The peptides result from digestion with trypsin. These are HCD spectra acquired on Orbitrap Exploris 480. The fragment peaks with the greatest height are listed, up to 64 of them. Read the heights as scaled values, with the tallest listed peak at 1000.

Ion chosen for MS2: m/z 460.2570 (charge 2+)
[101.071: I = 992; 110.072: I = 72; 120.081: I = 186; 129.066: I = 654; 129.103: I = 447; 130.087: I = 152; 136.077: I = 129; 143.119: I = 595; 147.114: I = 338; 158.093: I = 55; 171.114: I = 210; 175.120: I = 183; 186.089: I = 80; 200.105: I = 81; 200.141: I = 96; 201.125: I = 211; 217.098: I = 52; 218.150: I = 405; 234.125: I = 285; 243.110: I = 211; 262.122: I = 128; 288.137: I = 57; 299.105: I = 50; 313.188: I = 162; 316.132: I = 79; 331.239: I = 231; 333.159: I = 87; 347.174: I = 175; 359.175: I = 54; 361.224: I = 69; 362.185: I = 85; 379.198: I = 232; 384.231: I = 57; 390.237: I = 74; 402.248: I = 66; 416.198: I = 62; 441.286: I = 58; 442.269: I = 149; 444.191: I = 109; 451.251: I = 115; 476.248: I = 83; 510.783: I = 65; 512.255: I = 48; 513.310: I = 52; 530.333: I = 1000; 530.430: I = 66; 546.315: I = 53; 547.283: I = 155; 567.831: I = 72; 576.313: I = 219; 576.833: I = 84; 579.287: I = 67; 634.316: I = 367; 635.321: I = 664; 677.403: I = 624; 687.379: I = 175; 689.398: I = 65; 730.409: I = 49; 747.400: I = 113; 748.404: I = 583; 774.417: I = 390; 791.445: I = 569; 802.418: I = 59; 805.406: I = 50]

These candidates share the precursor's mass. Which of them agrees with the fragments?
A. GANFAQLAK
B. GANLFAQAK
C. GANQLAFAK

(A)

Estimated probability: 99%
Fragment annotation: 101.071 (a(2)), 120.081 (F immonium), 129.066 (b(2)), 129.103 (y(1)-H2O), 130.087 (y(1)-NH3), 147.114 (y(1)), 158.093 (AN-CO internal), 186.089 (AN internal), 200.105 (AQ internal), 200.141 (y(2)-H2O), 201.125 (y(2)-NH3), 218.150 (y(2)), 234.125 (NF-CO internal), 243.110 (b(3)), 262.122 (NF internal), 313.188 (AQL internal), 331.239 (y(3)), 333.159 (ANF internal), 347.174 (FAQ internal), 441.286 (y(4)-H2O), 442.269 (y(4)-NH3), 444.191 (b(5)-NH3), 451.251 (precursor-H2O++), 513.310 (y(5)-NH3), 530.333 (y(5)), 677.403 (y(6)), 774.417 (y(7)-NH3), 791.445 (y(7))
Probably mixed in: GILSADSVR [z=2] - 171.114 (b(2)), 175.120 (y(1)), 476.248 (y(4)), 547.283 (y(5)), 634.316 (y(6)), 747.400 (y(7))